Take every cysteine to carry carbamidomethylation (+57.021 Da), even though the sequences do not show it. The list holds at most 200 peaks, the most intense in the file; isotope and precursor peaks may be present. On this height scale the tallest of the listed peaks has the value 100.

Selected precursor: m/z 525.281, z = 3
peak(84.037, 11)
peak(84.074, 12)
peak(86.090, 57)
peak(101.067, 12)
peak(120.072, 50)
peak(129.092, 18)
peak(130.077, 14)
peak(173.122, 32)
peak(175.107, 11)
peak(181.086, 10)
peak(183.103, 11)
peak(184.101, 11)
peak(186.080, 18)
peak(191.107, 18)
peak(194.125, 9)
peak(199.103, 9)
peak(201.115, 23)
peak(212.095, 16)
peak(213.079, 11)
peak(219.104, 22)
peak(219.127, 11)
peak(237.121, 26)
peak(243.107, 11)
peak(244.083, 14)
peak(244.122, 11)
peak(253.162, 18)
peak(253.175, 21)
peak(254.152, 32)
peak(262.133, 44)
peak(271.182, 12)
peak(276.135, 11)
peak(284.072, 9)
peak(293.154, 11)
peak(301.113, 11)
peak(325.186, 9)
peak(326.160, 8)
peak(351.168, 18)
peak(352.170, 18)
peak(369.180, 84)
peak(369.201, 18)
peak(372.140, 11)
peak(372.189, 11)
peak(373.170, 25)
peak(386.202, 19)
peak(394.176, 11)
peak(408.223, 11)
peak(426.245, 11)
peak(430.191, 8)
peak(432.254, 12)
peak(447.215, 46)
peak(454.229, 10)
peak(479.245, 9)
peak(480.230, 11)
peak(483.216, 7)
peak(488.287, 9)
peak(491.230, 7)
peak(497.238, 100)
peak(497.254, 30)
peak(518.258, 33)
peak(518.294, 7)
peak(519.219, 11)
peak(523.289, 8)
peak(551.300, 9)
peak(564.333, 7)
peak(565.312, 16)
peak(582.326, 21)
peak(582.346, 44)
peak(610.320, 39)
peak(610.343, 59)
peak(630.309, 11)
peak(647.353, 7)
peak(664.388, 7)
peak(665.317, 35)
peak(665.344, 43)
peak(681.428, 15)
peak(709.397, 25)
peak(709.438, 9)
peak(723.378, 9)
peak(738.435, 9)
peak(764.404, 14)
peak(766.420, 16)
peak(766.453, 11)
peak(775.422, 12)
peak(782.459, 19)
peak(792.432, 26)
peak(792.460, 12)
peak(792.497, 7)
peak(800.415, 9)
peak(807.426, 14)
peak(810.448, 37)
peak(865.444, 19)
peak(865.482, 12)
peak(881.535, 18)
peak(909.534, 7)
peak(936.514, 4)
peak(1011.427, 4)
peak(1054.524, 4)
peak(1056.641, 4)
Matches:
  RPDQLVTVFAGQDK (confidence 0.99)
PTMs: none
Theoretical neutral mass: 1572.8260 Da
Matched intensity: 20%
Bond coverage: 7 of 13
From protein: Bacilliredoxin BrxB (brxB, P54534)
Location: 72-85
Taxon: Bacillus subtilis
Precursor neutral mass: 1572.821 Da
Order not shown by the fragments: R1-Q4, G11-K14
Peak identities: 447.22 y4+, 518.26 y5+, 665.32 y6+, 764.40 y7+, 865.44 y8+, 497.25 b4+, 610.32 b5+, 709.40 b6+, 810.45 b7+, 909.53 b8+, 372.19 y3-H2O+, 373.17 y3-NH3+, 430.19 y4-NH3+, 479.25 b4-H2O+, 792.43 b7-H2O+

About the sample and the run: Sample species: Bacillus subtilis. Sample conditions: extract: phosphopeptide enrichment. Proteins were digested with trypsin. Instrument: TripleTOF 5600.